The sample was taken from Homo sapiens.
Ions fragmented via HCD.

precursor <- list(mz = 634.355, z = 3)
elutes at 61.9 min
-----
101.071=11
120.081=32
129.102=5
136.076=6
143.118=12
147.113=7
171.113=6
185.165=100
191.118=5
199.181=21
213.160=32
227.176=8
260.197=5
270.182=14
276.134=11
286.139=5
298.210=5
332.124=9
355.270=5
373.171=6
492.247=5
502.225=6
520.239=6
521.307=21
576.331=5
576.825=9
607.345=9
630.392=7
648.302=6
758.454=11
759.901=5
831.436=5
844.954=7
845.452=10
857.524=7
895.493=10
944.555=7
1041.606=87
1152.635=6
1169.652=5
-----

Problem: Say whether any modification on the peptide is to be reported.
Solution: No, none to report.

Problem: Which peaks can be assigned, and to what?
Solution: 630.392 (y_5+), 758.454 (y_6+), 857.524 (y_7+), 944.555 (y_8+), 1041.606 (y_9+), 521.307 (y_9++), 759.901 (y_13++), 844.954 (y_15++), 213.160 (b_2+), 270.182 (b_3+), 1152.635 (y_10-NH3+), 576.331 (y_10-H2O++), 576.825 (y_10-NH3++), 185.165 (a_2+), 143.118 (internal GI-CO), 171.113 (internal GI), 276.134 (internal FQ), 286.139 (internal GID), 373.171 (internal GIDS), 101.071 (immonium Q), 120.081 (immonium F), 845.452 (y_15++ isotope)

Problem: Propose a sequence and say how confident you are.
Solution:
  LVGIDSFQPSVQKQLKN	0.99

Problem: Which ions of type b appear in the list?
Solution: b2 and b3.

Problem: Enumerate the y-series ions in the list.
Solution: y5, y6, y7, y8, y9, y13 and y15.

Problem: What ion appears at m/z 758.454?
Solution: What appears at m/z 758.454 is y_6+, namely the last 6 residues (QKQLKN), charge 1+.

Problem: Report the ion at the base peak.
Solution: Peak m/z 185.165 -> a_2+: the first 2 residues (LV), charge 1+, minus CO.